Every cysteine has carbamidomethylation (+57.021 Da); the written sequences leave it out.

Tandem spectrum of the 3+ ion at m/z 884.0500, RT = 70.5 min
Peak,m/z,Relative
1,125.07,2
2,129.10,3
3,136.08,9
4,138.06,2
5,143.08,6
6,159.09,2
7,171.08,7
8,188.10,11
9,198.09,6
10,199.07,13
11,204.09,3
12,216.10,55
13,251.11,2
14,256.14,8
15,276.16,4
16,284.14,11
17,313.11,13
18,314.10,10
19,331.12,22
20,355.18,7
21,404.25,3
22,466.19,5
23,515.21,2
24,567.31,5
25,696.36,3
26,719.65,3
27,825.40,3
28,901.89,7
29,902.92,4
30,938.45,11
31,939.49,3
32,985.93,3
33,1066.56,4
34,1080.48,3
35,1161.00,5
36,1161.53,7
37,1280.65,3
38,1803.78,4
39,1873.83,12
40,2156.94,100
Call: NTDYPWACSCDTLQLEEYKEK
Estimated confidence: almost certain
Other possibilities: none found
Formula: C114H168N28O41S2
Precursor mass error: -3.1 ppm
Backbone bonds with an ion: 9 of 20
From protein: Uncharacterized protein (PF3D7_1434400, Q8ILC0)
Position in protein: 219-239
Taxon: Plasmodium falciparum
Observed mass: 2649.128 Da
Residues whose order the peaks leave open: N1-T2, Y4-W6, C8-L15, E20-K21
Peak identities: b2 at 216.10, b3 at 331.12, b2-NH3 at 199.07, b3-H2O at 313.11, y15 at 1873.83, a2 at 188.10, internal-PW at 284.14, b3-NH3 at 314.10, imm Y at 136.08, internal-PW-CO at 256.14, y14^2 at 901.89, internal-PWA at 355.18, b2-H2O at 198.09, y4 at 567.31, y2 at 276.16, y5 at 696.36, y1-H2O at 129.10, y6 at 825.40, y3 at 404.25, internal-PWAC at 515.21, imm W at 159.09

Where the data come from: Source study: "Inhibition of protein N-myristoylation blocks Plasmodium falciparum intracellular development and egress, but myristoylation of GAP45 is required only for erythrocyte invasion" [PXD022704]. Sampled organism(s): Plasmodium falciparum 3D7. Saponin-lysed parasites; YnMyr-labelled proteins clicked to AzTB biotin, neutravidin-enriched, reduced, alkylated, on-bead trypsin digested, StageTip desalted; nanoLC C18 50 cm, Q Exactive DDA HCD, label-free quantification. The sample: strain: 3D7; material: schizont-stage parasites (saponin-lysed infected erythrocytes); treatment: vehicle (DMSO); time: 11 hours labelling, 34 to 45 hours post-invasion; medium: RPMI 1640 with Albumax II; extract: YnMyr-labelled proteins, neutravidin enriched. The protease used was trypsin. The mass spectrometer used for acquisition was Q Exactive.